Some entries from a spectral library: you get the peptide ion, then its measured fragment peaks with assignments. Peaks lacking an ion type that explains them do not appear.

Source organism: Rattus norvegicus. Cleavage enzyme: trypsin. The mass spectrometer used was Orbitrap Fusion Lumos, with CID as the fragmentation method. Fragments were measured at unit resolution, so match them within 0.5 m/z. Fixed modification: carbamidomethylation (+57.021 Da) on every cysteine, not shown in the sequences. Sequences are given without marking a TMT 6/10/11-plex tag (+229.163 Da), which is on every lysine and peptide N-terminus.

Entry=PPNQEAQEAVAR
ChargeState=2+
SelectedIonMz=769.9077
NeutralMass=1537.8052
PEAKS
416.06/41 "y(4)"
673.43/14 "y(6)"
744.32/20 "y(7)"
760.96/100 "prec-H2O^2+"
866.39/25 "b(6)"
966.46/11 "a(7)"
1001.46/16 "y(9)"
1098.53/25 "y(10)-NH3"
1123.61/46 "b(8)"
1166.45/12 "a(9)"
1194.57/21 "b(9)"
1212.62/15 "y(11)"
Assignment confidence: high, 98%

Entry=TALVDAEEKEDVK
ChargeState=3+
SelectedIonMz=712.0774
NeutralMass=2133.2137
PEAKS
331.22/8 "b(1)"
376.23/11 "y(1)"
402.27/8 "b(2)"
475.30/43 "y(2)"
476.31/10 "y(2) M+1"
515.32/11 "b(3)"
539.00/27 "y(5)^2+"
590.34/7 "y(3)"
603.54/24 "y(6)^2+"
614.37/7 "b(4)"
667.81/7 "y(7)^2+"
703.51/84 "y(8)^2+"
706.26/19 "prec-H2O^3+"
729.38/41 "b(5)"
730.46/14 "b(5) M+1"
761.11/15 "y(9)^2+"
773.02/12 "b(10)^2+"
810.68/14 "y(10)^2+"
830.66/100 "b(11)^2+"
867.16/16 "y(11)^2+"
902.68/18 "y(12)^2+"
929.52/10 "b(7)"
930.68/5 "b(7) M+1"
1058.56/6 "b(8)"
Assignment confidence: high, 99%

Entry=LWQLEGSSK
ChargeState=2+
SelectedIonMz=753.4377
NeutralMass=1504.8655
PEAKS
343.25/25 "b(1)"
376.30/47 "y(1)"
529.35/17 "b(2)"
607.34/55 "y(4)"
657.30/53 "b(3)"
718.36/30 "y(5)-H2O"
736.27/49 "y(5)"
744.49/100 "prec-H2O^2+"
770.35/21 "b(4)"
849.55/46 "y(6)"
899.43/52 "b(5)"
977.59/24 "y(7)"
1130.64/34 "b(8)"
1163.67/44 "y(8)"
Assignment confidence: high, 99%

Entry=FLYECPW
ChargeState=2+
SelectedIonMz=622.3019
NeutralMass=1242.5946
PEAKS
302.17/54 "y(2)"
377.27/2 "b(1)"
462.12/15 "y(3)"
490.32/3 "b(2)"
591.14/4 "y(4)"
613.29/15 "prec-H2O^2+"
653.39/5 "b(3)"
782.44/18 "b(4)"
783.34/1 "b(4) M+1"
942.45/100 "b(5)"
943.39/4 "b(5) M+1"
Assignment confidence: high, 98%

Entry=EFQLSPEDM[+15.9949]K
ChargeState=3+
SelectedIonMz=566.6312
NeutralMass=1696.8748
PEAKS
376.25/6 "y(1)"
417.83/16 "b(5)^2+"
432.77/100 "y(5)^2+"
476.23/13 "y(6)^2+"
523.28/4 "y(2)"
530.77/3 "b(7)^2+"
560.56/17 "prec-H2O^3+"
634.22/3 "b(3)"
638.35/3 "y(3)"
747.37/9 "b(4)"
748.32/2 "b(4) M+1"
767.40/2 "y(4)"
834.42/46 "b(5)"
835.36/10 "b(5) M+1"
864.37/11 "y(5)"
865.42/3 "y(5) M+1"
Assignment confidence: high, 99%